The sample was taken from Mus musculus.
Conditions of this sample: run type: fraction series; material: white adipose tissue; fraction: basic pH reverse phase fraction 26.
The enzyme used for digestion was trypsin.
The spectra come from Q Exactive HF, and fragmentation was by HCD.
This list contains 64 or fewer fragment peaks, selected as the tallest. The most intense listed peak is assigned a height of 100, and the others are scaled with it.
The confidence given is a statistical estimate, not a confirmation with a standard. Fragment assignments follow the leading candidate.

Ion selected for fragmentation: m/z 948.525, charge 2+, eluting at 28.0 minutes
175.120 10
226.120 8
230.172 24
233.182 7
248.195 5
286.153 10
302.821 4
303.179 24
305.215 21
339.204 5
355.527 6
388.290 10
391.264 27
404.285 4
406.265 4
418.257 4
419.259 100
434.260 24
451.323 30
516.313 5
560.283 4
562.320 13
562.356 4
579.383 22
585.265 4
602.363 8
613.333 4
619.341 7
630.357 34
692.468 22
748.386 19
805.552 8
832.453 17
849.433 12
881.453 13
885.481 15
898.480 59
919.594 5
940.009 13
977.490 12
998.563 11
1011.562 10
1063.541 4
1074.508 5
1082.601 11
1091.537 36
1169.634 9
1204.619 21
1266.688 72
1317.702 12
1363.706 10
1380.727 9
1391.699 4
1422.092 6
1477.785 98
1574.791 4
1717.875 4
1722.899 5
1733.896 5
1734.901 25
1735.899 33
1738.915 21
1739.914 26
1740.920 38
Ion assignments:
175.120 y1
303.179 y2
560.283 y4
898.480 y7
1011.562 y8
1082.601 y9
1169.634 y10
1266.688 y11
1380.727 y12
1477.785 y13
419.259 b1
516.313 b2
630.357 b3
885.481 b6
998.563 b7
286.153 y2-NH3
881.453 y7-NH3
1363.706 y12-NH3
613.333 b3-NH3
391.264 a1
602.363 a3
940.009 parent-NH3^2+
226.120 internal PQ
339.204 internal LPQ
305.215 tag ion
Candidate: (+304.21)-NPNPSALPQLQEQR (0.99)
PTMs: a TMTpro tag on the N-terminus
Formula: C75[13C]7H135N23[15N]2O26
Monoisotopic mass: 1895.0186 Da
Explained intensity: 53%
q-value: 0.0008
Source protein: Alpha-2-antiplasmin (Serpinf2, Q61247)
Position in protein: 435-448
Taxon: Mus musculus